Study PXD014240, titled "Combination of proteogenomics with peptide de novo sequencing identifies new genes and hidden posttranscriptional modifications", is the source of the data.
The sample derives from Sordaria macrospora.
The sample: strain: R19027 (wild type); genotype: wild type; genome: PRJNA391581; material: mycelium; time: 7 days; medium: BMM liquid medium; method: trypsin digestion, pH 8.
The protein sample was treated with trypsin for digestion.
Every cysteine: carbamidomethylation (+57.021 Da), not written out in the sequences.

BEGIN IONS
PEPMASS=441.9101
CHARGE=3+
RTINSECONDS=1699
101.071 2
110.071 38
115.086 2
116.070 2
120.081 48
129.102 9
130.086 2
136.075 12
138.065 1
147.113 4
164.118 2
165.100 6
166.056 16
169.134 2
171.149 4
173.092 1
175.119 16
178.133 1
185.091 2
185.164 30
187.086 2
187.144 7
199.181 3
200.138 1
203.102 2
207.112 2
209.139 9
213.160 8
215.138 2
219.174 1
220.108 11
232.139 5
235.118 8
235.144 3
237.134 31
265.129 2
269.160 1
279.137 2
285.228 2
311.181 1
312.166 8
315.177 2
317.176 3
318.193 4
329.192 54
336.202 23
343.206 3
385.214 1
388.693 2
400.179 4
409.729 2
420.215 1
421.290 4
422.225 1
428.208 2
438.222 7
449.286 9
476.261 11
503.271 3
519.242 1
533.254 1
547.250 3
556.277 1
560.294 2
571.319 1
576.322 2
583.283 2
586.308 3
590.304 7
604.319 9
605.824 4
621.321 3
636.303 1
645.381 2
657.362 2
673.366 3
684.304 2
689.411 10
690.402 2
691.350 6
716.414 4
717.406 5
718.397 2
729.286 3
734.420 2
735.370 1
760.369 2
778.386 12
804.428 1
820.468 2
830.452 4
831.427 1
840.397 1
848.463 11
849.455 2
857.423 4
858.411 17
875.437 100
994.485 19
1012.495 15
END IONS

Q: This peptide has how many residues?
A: Number of residues: 12.

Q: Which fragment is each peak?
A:
175.12	y1+ +R
232.14	y2+ +G
329.19	y3+ +P
165.10	y3++
476.26	y4+ +F
590.30	y5+ +N
691.35	y6+ +T
778.39	y7+ +S
875.44	y8+ +P
438.22	y8++
1012.50	y9+ +H
605.82	y11++ +VV
213.16	b2+ +IV
449.29	b4+ +VH
734.42	b7+ +PST
848.46	b8+ +N
311.18	y3-H2O+
312.17	y3-NH3+
760.37	y7-H2O+
857.42	y8-H2O+
858.41	y8-NH3+
994.49	y9-H2O+
716.41	b7-H2O+
830.45	b8-H2O+
185.16	a2+
421.29	a4+
820.47	a8+
185.09	int PS
209.14	int VH-CO
235.12	int HP
237.13	int VH
336.20	int VVH
400.18	int PSTN
547.25	int PSTNF
110.07	Imm-H
120.08	Imm-F

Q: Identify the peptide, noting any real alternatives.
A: IVVHPSTNFPGR (confidence 0.99)

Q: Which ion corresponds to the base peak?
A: m/z 875.437: y8+, the last 8 residues (PSTNFPGR), charge 1+.